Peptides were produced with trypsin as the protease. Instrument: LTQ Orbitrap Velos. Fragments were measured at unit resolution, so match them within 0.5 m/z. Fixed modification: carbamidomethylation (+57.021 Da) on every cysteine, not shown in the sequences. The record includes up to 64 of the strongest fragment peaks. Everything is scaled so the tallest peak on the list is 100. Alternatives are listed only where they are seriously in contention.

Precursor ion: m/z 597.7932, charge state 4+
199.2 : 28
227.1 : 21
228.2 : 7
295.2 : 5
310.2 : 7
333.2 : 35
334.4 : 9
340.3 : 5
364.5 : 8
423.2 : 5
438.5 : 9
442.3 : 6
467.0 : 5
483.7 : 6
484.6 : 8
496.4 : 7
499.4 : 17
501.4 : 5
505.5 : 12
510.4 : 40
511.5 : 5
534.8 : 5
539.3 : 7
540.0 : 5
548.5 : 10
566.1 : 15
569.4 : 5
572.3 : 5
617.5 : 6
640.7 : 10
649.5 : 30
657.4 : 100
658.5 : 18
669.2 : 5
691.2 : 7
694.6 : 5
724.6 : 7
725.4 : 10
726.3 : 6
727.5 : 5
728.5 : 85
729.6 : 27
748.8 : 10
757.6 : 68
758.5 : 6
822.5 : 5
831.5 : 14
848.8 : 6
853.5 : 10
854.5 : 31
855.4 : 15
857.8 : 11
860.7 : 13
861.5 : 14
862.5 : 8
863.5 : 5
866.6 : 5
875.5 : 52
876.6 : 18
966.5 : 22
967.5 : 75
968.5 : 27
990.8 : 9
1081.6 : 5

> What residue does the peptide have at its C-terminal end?
Lysine [K].

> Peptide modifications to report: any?
No, none to report.

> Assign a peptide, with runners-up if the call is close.
ARVDDHTLTSSNTDFAFSLYK - 0.99

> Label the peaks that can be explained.
| m/z | ion |
|---|---|
| 423.2 | y3 |
| 438.5 | y7++ |
| 442.3 | b4 |
| 505.5 | b9++ or b14+++ |
| 510.4 | y4 |
| 511.5 | y4 isotope |
| 539.3 | b5-H2O |
| 649.5 | b12++ |
| 657.4 | y5 |
| 658.5 | y5 isotope |
| 728.5 | y6 |
| 729.6 | y6 isotope |
| 757.6 | b14++ |
| 866.6 | b16++ |
| 875.5 | y7 |
| 876.6 | y7 isotope |
| 990.8 | y8 |

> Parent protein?
Serpin domain-containing protein (JEQ12_008022, A0A835ZPL0), residues 33 to 53.